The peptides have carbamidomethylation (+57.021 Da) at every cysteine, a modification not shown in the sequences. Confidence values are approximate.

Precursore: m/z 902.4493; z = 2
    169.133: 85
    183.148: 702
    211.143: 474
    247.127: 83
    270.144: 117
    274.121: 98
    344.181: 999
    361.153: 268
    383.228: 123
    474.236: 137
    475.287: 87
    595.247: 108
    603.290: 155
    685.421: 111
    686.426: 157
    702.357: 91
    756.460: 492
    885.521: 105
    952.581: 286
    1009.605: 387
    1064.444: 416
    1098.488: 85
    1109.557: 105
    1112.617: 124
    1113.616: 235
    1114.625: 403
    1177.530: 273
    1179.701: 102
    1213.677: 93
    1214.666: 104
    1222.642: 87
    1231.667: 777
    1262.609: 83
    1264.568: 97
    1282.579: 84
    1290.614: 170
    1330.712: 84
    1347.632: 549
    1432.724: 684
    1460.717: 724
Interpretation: RLW(+31.99)DVSCDLLGLPID
Posterior probability: 0.85
Could also be: other, probability 0.15
Formula: C79H126N20O26S; Calculated mass: 1802.8873 Da; Precursor mass error: -1.8 ppm; Matched intensity: 41%; Cleavages seen: 8 of 14; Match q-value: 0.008; Source protein: Retinol dehydrogenase 11 (RDH11, Q8TC12)
Ions assigned: y_2+ = 247.127, y_3+ = 344.181, b_4+ = 603.290, b_5+ = 702.357, b_8+ = 1064.444, b_9+ = 1177.530, b_10+ = 1290.614, b_11+ = 1347.632, b_12+ = 1460.717, a_10+ = 1262.609, a_12+ = 1432.724

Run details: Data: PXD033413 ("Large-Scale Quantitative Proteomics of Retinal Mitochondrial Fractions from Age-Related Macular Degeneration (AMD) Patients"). The biological source of the sample is Homo sapiens. Sample conditions: material: retinal pigment epithelium, organelle-enriched fraction; clinical group: early AMD (Minnesota Grading System stage 2). Enzyme used for proteolysis: trypsin. Instrument: Orbitrap Fusion Lumos.